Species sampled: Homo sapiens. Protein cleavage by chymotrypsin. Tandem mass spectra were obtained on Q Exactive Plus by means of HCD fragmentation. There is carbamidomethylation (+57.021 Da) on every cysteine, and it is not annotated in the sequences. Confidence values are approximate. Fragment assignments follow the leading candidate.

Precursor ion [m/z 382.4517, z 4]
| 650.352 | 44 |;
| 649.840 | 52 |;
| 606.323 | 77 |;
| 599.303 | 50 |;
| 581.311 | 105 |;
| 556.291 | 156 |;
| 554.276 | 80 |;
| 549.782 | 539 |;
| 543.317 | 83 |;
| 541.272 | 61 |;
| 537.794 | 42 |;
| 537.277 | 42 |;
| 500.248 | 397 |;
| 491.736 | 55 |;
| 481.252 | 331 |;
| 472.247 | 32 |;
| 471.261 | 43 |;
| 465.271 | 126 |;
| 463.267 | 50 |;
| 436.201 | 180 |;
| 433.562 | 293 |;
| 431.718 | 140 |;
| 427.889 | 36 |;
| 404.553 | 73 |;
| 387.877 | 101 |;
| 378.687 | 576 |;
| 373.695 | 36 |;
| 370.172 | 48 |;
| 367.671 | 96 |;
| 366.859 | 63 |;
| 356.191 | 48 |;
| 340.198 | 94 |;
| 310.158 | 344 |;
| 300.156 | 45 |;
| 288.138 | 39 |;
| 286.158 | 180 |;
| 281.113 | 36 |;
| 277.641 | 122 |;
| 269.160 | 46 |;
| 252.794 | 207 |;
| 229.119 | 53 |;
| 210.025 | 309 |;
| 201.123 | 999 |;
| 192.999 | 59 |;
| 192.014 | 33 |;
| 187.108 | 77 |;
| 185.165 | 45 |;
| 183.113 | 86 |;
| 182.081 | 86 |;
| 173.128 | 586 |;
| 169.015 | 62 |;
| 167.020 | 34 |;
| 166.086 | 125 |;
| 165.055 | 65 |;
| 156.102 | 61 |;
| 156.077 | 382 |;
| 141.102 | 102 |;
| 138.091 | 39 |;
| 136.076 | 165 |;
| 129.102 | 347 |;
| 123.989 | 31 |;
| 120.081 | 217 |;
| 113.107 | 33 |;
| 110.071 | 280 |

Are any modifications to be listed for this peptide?
Nope.

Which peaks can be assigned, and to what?
imm H	110.07
y1	156.08
a2	201.12
b2	229.12
y6^3	252.79
y9^3	366.86
y6-NH3^2	370.17
y6^2	378.69
y10^3	404.55
y11^3	433.56
y7^2	436.20
y12^3	471.26
y8-NH3^2	491.74
y8^2	500.25
y9-NH3^2	541.27
y9^2	549.78
b11-H2O^2	599.30
y10^2	606.32
y11^2	649.84

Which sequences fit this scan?
DLSLVKDARCGRH, confident, 99%

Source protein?
1-phosphatidylinositol 4,5-bisphosphate phosphodiesterase beta-1 (PLCB1, Q9NQ66), residues 65 to 77.

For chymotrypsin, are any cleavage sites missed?
After L2 and L4; 2 in total.

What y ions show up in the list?
y1, y6, y7, y8, y9, y10, y11 and y12.

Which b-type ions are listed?
b2.